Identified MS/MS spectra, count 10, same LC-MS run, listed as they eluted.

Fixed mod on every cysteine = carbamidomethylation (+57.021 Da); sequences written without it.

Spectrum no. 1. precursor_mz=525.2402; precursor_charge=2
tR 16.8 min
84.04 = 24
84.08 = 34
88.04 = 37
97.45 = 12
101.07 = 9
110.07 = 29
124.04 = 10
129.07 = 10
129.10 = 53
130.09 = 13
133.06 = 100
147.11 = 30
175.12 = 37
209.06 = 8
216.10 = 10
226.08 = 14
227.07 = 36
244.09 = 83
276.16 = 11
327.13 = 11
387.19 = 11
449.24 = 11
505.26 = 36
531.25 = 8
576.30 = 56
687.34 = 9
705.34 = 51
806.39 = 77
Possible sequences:
- DQTEATQEK (prob. 99%)
Mods: none; Formula: C41H68N12O20; Monoisotopic mass: 1048.4673 Da; Organism: Mus musculus
Peak annotations: {"147.11": "y1 +K", "276.16": "y2 +E", "505.26": "y4 +TQ", "576.30": "y5 +A", "705.34": "y6 +E", "806.39": "y7 +T", "244.09": "b2 +DQ", "129.10": "y1-H2O", "130.09": "y1-NH3", "387.19": "y3-NH3", "687.34": "y6-H2O", "226.08": "b2-H2O", "227.07": "b2-NH3", "327.13": "b3-H2O", "88.04": "a1", "216.10": "a2", "84.04": "E-H2O immonium", "84.08": "K-NH3 immonium", "101.07": "Q immonium"}

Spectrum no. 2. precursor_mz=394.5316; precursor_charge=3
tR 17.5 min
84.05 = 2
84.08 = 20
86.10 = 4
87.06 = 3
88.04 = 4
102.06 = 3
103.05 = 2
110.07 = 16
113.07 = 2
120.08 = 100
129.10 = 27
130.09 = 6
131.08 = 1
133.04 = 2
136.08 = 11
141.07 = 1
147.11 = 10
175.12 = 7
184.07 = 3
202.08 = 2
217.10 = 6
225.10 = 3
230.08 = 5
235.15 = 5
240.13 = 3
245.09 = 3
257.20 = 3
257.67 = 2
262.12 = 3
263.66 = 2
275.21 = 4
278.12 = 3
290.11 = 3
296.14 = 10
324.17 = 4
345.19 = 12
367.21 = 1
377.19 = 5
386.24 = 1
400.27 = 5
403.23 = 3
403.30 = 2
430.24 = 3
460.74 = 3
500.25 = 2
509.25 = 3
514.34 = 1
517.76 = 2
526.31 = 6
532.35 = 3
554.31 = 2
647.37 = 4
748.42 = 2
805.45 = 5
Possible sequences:
- FNDGTDEKKK (prob. 99%)
Mods: none; Formula: C50H80N14O19; Monoisotopic mass: 1180.5724 Da; Organism: Mus musculus
Peak annotations: {"147.11": "y1 +K", "275.21": "y2 +K", "403.30": "y3 +K", "532.35": "y4 +E", "647.37": "y5 +D", "748.42": "y6 +T", "805.45": "y7 +G", "403.23": "y7(2+)", "460.74": "y8(2+) +D", "517.76": "y9(2+) +N", "262.12": "b2 +FN", "129.10": "y1-H2O", "130.09": "y1-NH3", "257.20": "y2-H2O", "514.34": "y4-H2O", "257.67": "y4-H2O(2+)", "509.25": "y9-NH3(2+)", "245.09": "b2-NH3", "202.08": "int(ND-CO)", "230.08": "int(ND)", "386.24": "int(EKK)", "84.05": "E-H2O immonium", "84.08": "K-NH3 immonium", "87.06": "N immonium", "88.04": "D immonium", "102.06": "E immonium", "120.08": "F immonium"}

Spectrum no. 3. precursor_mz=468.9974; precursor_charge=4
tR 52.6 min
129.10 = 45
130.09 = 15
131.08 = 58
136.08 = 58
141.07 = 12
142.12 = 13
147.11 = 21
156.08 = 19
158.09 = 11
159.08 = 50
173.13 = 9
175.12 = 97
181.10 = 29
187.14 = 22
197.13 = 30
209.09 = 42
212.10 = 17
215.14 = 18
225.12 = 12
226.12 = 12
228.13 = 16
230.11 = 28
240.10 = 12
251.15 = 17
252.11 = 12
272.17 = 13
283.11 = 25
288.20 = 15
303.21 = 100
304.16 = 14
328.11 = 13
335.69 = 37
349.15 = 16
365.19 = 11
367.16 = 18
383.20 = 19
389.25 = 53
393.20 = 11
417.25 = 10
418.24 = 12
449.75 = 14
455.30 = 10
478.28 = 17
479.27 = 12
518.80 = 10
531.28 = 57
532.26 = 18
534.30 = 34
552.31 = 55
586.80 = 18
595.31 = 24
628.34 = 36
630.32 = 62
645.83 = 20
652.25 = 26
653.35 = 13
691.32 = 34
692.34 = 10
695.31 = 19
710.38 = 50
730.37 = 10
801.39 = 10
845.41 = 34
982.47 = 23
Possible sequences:
- ASAALHNIIHSQPDDKR (prob. 99%)
Mods: none; Formula: C79H129N27O26; Monoisotopic mass: 1871.9602 Da; Organism: Mus musculus
Peak annotations: {"175.12": "y1 +R", "303.21": "y2 +K", "418.24": "y3 +D", "630.32": "y5 +PD", "845.41": "y7 +SQ", "982.47": "y8 +H", "730.37": "y12(2+)", "159.08": "b2 +AS", "230.11": "b3 +A", "158.09": "y1-NH3", "141.07": "b2-H2O", "212.10": "b3-H2O", "131.08": "a2", "328.11": "int(PDD)", "365.19": "int(LHN)", "478.28": "int(LHNI)"}

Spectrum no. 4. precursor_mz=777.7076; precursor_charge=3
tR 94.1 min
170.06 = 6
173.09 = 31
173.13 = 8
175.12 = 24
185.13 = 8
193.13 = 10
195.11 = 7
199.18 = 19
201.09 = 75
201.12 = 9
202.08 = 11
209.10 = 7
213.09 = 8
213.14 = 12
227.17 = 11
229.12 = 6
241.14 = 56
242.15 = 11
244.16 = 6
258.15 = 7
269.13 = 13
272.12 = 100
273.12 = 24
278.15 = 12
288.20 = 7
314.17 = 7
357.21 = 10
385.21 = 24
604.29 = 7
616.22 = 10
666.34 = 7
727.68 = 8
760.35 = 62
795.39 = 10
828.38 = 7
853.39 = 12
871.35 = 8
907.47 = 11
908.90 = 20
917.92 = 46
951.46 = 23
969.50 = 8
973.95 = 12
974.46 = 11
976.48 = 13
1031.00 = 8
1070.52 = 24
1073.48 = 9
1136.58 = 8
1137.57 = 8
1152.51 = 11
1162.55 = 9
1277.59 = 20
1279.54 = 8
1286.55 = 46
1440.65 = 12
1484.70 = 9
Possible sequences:
- AEALLQAGHYDADAIRECAEK (prob. 90%)
Mods: only the fixed ones; Formula: C98H155N29O35S; Monoisotopic mass: 2330.0961 Da; Organism: Mus musculus
Peak annotations: {"976.48": "y8", "1162.55": "y10 +AD", "1277.59": "y11 +D", "1440.65": "y12 +Y", "853.39": "y15(2+) +AGH", "973.95": "y17(2+) +LQ", "201.09": "b2 +AE", "272.12": "b3 +A", "385.21": "b4 +L", "258.15": "y2-H2O", "1073.48": "y9-H2O", "908.90": "y16-NH3(2+)", "173.09": "a2", "357.21": "a4", "314.17": "int(EAL)"}

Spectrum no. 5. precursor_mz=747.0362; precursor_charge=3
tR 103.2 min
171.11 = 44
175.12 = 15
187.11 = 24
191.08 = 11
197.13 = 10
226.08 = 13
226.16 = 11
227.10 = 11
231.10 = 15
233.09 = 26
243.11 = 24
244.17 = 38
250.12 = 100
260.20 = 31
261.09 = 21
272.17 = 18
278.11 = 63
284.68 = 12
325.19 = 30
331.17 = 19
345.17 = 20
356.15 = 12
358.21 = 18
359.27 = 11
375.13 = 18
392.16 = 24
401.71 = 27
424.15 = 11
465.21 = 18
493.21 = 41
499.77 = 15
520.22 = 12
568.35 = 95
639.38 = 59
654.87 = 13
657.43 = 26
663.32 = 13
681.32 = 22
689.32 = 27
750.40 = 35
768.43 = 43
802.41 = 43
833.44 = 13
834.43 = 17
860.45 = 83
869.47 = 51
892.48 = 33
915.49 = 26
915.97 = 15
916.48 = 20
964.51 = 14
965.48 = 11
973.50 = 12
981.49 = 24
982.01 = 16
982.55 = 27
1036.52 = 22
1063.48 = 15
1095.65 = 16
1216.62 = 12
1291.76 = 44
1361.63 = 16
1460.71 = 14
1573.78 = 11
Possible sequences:
- NYNQPSEVTDRYDLGQVIK (prob. 90%)
Mods: none; Formula: C97H151N27O34; Monoisotopic mass: 2238.0917 Da; Organism: Mus musculus
Peak annotations: {"260.20": "y2 +IK", "359.27": "y3 +V", "244.17": "y4(2+) +Q", "657.43": "y6 +LG", "860.45": "y15(2+)", "981.49": "y17(2+) +NQ", "278.11": "b2 +NY", "392.16": "b3 +N", "520.22": "b4 +Q", "915.97": "y16-NH3(2+)", "261.09": "b2-NH3", "375.13": "b3-NH3", "250.12": "a2"}

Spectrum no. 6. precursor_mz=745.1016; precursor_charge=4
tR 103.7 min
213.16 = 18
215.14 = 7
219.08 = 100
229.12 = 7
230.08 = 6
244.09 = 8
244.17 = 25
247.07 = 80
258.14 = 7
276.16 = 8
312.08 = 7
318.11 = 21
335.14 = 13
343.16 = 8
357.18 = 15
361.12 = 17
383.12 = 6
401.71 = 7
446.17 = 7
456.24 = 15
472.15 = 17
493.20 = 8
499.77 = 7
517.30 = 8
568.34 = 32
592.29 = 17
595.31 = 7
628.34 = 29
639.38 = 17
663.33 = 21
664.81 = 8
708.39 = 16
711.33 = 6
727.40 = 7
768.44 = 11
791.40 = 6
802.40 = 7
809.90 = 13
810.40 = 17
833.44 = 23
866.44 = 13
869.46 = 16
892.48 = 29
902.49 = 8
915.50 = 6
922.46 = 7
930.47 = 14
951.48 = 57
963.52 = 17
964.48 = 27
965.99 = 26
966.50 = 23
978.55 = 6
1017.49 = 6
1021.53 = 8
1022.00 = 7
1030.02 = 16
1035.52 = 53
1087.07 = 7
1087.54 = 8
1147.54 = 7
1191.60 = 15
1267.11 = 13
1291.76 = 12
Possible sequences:
- DMAQMNDLQAQIEESNKEKQELQEK (prob. 90%)
Mods: none; Formula: C121H201N35O48S2; Monoisotopic mass: 2976.3805 Da; Organism: Mus musculus
Peak annotations: {"276.16": "y2 +EK", "517.30": "y4 +LQ", "902.49": "y7 +KQE", "809.90": "y13(2+)", "866.44": "y14(2+) +I", "930.47": "y15(2+) +Q", "965.99": "y16(2+) +A", "1030.02": "y17(2+) +Q", "247.07": "b2 +DM", "318.11": "b3 +A", "446.17": "b4 +Q", "258.14": "y2-H2O", "219.08": "a2", "343.16": "int(NDL)", "357.18": "int(DLQ)", "361.12": "int(MND)", "810.40": "y13(2+) 13C"}

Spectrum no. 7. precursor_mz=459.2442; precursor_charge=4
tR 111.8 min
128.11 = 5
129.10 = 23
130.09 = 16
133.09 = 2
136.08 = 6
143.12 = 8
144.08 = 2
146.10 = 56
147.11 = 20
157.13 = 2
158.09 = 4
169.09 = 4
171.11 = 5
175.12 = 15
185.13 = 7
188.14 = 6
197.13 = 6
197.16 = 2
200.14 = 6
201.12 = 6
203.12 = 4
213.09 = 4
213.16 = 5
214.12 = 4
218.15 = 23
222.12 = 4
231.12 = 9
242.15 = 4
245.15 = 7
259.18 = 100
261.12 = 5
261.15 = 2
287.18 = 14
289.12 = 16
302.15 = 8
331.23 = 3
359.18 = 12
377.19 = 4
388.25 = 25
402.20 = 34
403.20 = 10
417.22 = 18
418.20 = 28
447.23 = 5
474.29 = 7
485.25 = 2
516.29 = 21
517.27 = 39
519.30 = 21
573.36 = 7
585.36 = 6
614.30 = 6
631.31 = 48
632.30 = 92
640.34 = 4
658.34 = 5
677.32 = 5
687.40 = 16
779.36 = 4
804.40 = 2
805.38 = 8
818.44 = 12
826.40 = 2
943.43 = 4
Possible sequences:
- (pyro)-QKHPDKDLEQLMGIAK (prob. 90%)
Mods: cyclisation to pyroglutamate on the N-terminus; Formula: C80H132N22O25S; Monoisotopic mass: 1832.9455 Da
Peak annotations: {"147.11": "y1 +K", "218.15": "y2 +A", "331.23": "y3 +I", "388.25": "y4 +G", "519.30": "y5 +M", "377.19": "b3 +(pyro)-QKH", "359.18": "b6(2+) +PDK", "129.10": "y1-H2O", "130.09": "y1-NH3", "200.14": "y2-H2O", "201.12": "y2-NH3", "222.12": "b2-H2O"}

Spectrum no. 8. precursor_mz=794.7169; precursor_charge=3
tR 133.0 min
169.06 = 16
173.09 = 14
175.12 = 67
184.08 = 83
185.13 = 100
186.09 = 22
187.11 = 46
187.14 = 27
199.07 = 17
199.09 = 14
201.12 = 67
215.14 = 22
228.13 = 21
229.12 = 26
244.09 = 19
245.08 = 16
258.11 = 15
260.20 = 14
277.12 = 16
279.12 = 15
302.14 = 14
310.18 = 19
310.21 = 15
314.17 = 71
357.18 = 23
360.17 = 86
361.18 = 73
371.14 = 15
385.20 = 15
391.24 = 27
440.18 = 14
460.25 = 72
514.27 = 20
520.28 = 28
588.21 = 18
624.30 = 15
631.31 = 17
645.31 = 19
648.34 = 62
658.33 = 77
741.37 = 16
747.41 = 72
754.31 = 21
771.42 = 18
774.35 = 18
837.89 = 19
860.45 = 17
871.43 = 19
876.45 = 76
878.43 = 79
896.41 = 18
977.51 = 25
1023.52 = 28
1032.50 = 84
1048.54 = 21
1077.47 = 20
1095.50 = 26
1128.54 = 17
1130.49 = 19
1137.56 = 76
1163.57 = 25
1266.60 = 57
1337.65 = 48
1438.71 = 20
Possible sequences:
- AIEASSTVGQTAENFEVQEMLK (prob. 90%)
Mods: none; Formula: C101H164N26O38S; Monoisotopic mass: 2381.1421 Da; Organism: Mus musculus
Peak annotations: {"260.20": "y2 +LK", "391.24": "y3 +M", "520.28": "y4 +E", "648.34": "y5 +Q", "747.41": "y6 +V", "876.45": "y7 +E", "1023.52": "y8 +F", "1137.56": "y9 +N", "1266.60": "y10 +E", "1337.65": "y11 +A", "185.13": "b2 +AI", "314.17": "b3 +E", "385.20": "b4 +A", "631.31": "y5-NH3", "741.37": "b8-H2O", "302.14": "int(TAE)", "357.18": "int(EVQ)"}

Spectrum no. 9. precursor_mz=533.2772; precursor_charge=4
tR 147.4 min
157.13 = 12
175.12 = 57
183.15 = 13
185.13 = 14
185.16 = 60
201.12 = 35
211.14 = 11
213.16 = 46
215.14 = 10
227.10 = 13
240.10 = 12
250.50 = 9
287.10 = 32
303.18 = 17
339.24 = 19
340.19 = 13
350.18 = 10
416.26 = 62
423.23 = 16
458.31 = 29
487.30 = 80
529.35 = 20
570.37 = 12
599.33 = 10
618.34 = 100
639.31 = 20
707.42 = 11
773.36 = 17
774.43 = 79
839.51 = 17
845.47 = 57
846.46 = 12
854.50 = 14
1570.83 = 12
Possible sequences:
- VIESTQDLGNDLAGVMALQR (prob. 90%)
Mods: none; Formula: C89H152N26O32S; Monoisotopic mass: 2129.0787 Da; Organism: Mus musculus
Peak annotations: {"175.12": "y1 +R", "303.18": "y2 +Q", "416.26": "y3 +L", "487.30": "y4 +A", "618.34": "y5 +M", "774.43": "y7 +GV", "845.47": "y8 +A", "423.23": "y8(2+)", "213.16": "b2 +VI", "773.36": "b7", "185.16": "a2", "157.13": "int(LA-CO)", "185.13": "int(LA)", "287.10": "int(GND)"}

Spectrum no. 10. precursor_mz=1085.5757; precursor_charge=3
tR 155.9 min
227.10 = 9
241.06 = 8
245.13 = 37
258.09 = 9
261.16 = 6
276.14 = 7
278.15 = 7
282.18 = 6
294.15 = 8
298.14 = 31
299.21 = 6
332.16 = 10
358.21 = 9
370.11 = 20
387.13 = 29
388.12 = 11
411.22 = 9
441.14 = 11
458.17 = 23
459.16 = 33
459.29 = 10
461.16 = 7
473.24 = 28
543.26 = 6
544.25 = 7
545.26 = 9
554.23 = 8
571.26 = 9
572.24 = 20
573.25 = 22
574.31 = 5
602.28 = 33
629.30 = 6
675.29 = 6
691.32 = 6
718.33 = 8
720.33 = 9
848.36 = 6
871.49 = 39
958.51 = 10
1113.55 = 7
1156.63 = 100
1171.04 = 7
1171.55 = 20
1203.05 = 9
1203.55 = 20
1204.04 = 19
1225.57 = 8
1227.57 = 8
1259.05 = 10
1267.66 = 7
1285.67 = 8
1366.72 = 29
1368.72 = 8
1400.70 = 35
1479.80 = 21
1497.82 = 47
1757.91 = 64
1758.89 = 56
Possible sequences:
- KVAPLATTEDSLASIPFIDEPTSPSIDLQAK (prob. 90%)
Mods: none; Formula: C145H236N34O50; Monoisotopic mass: 3253.6970 Da; Organism: Mus musculus
Peak annotations: {"459.29": "y4", "574.31": "y5 +D", "871.49": "y8 +PSI", "958.51": "y9 +S", "1156.63": "y11 +PT", "1285.67": "y12 +E", "1400.70": "y13 +D", "1757.91": "y16 +PFI", "299.21": "b3 +KVA", "1497.82": "b15", "1267.66": "y12-H2O", "282.18": "b3-NH3", "1366.72": "b14-H2O", "1479.80": "b15-H2O", "358.21": "int(IPF)", "473.24": "int(PFID)", "602.28": "int(PFIDE)"}

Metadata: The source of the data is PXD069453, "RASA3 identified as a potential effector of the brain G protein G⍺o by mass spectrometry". Species: Mus musculus. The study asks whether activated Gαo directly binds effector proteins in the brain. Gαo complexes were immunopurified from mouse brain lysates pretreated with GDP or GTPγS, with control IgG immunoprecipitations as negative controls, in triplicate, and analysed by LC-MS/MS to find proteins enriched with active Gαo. Recorded for this sample: material: whole brain lysate immunoprecipitate; treatment: anti-Gαo IP, GDP; dose: 100 µM nucleotide; extract: gel plug in-gel tryptic digest. Proteolytic enzyme: trypsin. Spectrometer: Q Exactive Plus.